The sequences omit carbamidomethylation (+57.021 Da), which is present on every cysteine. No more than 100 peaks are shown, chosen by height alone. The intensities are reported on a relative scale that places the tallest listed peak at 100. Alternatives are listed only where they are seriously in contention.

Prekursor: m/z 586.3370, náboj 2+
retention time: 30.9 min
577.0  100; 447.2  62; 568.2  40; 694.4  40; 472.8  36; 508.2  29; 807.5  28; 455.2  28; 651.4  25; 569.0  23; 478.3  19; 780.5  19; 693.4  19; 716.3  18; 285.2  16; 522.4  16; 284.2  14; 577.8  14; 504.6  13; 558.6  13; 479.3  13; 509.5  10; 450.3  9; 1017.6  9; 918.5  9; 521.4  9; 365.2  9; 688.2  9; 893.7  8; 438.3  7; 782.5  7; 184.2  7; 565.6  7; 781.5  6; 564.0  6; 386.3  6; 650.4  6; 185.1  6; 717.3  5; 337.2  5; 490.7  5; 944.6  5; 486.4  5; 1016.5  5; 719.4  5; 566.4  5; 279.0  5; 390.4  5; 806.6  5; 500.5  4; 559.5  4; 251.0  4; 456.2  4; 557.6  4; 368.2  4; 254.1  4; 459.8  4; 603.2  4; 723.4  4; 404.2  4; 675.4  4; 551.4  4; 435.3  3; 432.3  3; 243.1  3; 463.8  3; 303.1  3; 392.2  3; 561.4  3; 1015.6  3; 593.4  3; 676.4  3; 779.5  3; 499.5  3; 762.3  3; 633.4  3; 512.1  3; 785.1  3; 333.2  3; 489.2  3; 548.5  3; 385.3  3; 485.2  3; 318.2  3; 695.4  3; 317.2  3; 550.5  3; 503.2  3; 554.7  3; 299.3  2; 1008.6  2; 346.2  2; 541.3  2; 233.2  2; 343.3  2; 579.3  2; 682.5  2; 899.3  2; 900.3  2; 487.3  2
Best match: GVAHLTNPQVK[+8.0142], probability 0.99
PTMs: a heavy SILAC label on K11
Chemical formula: C45[13C]6H86N14[15N]2O15
Mass error: -0.5 ppm
Intensity explained: 38%
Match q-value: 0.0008
Source protein: Uncharacterized protein (NWMN_0860, A0A0H3K7T7)
Protein positions: 510-520
Taxon: Staphylococcus aureus
Measured neutral mass: 1170.659 Da
Residues the ladder does not order: G1-V2, P8-Q9
Fragment ions: 254.1 [y2], 337.2 [a4], 365.2 [b4], 450.3 [a5], 472.8 [y8^2], 478.3 [b5], 479.3 [y4], 508.2 [y9^2], 561.4 [b6-H2O], 577.0 [precursor-H2O^2], 579.3 [b6], 593.4 [y5], 675.4 [b7-H2O], 693.4 [b7], 694.4 [y6], 695.4 [y6+i], 807.5 [y7], 918.5 [b9], 944.6 [y8], 1015.6 [y9], 1017.6 [b10]

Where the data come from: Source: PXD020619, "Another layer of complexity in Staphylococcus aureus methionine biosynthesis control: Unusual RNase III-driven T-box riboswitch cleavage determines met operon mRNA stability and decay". The material is from Staphylococcus aureus subsp. aureus str. Newman. The peptides result from digestion with trypsin. Method used for fragmentation: CID. Fragment tolerance: 0.5 m/z.